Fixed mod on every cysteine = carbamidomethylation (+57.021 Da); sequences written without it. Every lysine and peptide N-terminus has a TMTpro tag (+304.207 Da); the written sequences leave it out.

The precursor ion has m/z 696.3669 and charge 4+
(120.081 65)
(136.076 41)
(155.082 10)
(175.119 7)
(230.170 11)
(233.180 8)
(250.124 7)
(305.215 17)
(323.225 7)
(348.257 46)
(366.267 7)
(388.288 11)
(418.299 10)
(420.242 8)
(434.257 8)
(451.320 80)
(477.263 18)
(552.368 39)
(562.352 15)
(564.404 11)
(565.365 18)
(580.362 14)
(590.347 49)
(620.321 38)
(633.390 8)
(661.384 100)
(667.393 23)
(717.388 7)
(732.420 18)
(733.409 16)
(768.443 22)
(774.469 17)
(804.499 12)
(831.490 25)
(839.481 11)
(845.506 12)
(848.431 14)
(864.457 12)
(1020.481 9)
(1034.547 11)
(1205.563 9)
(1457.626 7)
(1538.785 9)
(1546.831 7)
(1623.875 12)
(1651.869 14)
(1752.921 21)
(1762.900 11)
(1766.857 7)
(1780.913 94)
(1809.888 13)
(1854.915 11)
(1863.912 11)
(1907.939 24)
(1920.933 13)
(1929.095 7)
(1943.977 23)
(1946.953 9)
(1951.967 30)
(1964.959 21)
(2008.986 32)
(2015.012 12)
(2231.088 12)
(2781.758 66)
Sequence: unidentified

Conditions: The sample was prepared from Rattus norvegicus. Sample conditions: material: hippocampus; time: aged (70 weeks old at start); tmt mix: ethanol gavage and water gavage rats; fraction: 6. The peptides result from digestion with trypsin. Instrument of acquisition: Q Exactive HF.